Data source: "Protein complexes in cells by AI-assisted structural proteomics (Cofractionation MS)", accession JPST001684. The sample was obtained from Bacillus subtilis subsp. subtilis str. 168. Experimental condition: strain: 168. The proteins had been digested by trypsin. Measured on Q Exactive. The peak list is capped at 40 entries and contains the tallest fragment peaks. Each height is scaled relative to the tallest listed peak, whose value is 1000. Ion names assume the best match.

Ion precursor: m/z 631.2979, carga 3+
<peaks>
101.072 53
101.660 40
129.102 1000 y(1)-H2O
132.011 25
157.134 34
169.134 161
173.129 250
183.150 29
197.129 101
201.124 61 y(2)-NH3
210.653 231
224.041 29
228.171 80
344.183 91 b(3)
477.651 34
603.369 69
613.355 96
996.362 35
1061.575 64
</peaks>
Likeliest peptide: ETIYGDSPYDMAALFAK
Conf.: tentative
Not ruled out: -